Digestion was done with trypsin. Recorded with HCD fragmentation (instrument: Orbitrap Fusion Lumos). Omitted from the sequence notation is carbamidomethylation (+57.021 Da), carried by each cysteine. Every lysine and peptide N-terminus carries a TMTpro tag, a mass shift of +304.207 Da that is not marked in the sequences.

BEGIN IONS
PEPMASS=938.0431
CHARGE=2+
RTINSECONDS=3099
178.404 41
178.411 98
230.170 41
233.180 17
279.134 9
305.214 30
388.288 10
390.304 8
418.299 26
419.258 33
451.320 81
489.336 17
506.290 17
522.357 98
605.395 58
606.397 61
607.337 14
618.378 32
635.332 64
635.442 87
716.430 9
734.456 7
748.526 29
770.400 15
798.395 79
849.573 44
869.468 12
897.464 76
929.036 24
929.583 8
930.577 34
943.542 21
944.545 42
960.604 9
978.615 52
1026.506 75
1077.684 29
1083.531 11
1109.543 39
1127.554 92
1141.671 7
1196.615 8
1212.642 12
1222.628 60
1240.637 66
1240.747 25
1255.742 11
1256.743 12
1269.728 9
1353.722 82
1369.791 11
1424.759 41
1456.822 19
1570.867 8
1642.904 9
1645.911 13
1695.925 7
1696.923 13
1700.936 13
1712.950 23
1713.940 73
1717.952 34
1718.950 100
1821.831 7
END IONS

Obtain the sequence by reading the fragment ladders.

Since the precursor at m/z 938.0431 has charge 2+, its neutral mass is 1874.072 Da.

Here is the y series, read from the C-terminus and starting from water plus a proton (19.018):
y1 451.320: +432.302 = K(+304.21)
y2 522.357: +71.037 = A
y3 635.442: +113.085 = L/I
y4 748.526: +113.084 = L/I
y5 849.573: +101.047 = T
y6 978.615: +129.042 = E
y7 1077.684: +99.069 = V
y8 1240.747: +163.063 = Y
y9 1369.791: +129.044 = E
y10 1456.822: +87.031 = S
Step from the last y ion to MH+: 418.26 = N with the terminal +304.21

b series read N-terminus first; origin at a proton (1.007):
b1 419.258: +418.251 = N with the terminal +304.21
b2 506.290: +87.032 = S
b3 635.332: +129.042 = E
b4 798.395: +163.063 = Y
b5 897.464: +99.069 = V
b6 1026.506: +129.042 = E
b7 1127.554: +101.048 = T
b8 1240.637: +113.083 = L/I
b9 1353.722: +113.085 = L/I
b10 1424.759: +71.037 = A
From the last b ion to the whole peptide (MH+, less water): 432.31 = K(+304.21)

The matching peptide is NSEYVETIIAK; 1874.065 Da is its calculated mass. These steps cannot tell L from I.

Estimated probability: 99%
Peak assignments:
m/z 305.214: cleaved tag
m/z 419.258: b1
m/z 451.320: y1
m/z 506.290: b2
m/z 522.357: y2
m/z 607.337: a3
m/z 635.332: b3
m/z 635.442: y3
m/z 748.526: y4
m/z 770.400: a4
m/z 798.395: b4
m/z 849.573: y5
m/z 869.468: a5
m/z 897.464: b5
m/z 929.036: prec-H2O++
m/z 960.604: y6-H2O
m/z 978.615: y6
m/z 1026.506: b6
m/z 1077.684: y7
m/z 1109.543: b7-H2O
m/z 1127.554: b7
m/z 1212.642: a8
m/z 1222.628: b8-H2O
m/z 1240.637: b8
m/z 1240.747: y8
m/z 1353.722: b9
m/z 1369.791: y9
m/z 1424.759: b10
m/z 1456.822: y10